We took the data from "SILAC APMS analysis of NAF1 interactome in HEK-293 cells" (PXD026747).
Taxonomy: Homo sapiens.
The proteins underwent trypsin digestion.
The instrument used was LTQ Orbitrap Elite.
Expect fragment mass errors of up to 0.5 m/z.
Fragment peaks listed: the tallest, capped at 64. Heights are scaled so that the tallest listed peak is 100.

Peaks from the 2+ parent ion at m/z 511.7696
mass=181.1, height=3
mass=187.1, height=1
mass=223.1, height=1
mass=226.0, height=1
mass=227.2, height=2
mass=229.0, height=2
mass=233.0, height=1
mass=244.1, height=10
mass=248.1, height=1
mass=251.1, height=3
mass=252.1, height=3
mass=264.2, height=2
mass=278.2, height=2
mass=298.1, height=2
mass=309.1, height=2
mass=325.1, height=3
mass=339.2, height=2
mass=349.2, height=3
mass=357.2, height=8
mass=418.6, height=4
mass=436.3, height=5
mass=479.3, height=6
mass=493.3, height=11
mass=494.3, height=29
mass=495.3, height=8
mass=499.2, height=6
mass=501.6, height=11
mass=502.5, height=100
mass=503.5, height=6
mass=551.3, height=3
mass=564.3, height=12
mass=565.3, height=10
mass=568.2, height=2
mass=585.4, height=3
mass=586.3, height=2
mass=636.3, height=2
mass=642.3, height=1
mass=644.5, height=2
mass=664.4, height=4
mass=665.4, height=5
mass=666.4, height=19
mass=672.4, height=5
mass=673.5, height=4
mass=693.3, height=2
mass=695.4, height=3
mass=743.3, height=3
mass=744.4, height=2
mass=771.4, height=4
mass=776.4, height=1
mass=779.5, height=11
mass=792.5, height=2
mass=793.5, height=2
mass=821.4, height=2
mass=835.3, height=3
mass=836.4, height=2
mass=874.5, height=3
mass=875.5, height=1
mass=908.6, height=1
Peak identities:
m/z 181.1: y1
m/z 244.1: b2
m/z 252.1: y2
m/z 339.2: b3-18
m/z 357.2: b3
m/z 494.3: y5
m/z 495.3: y5 isotope
m/z 502.5: parent-18^2
m/z 565.3: y6
m/z 586.3: b6
m/z 666.4: y7
m/z 672.4: a7
m/z 743.3: a8
m/z 771.4: b8
m/z 779.5: y8
Interpretation: DQITAGNAAR[Label:13C(6)] - confident, 99%
Formula: C34[13C]6H69N15O16
Share of listed intensity explained: 62%
Backbone bonds with an ion: 7 of 9
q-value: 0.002
From protein: Bifunctional phosphoribosylaminoimidazole carboxylase/phosphoribosylaminoimidazole succinocarboxamide synthetase (PAICS, P22234)
Position in protein: 37-46
Species: Homo sapiens
Stretches of unproven order: D1-Q2, N7-A8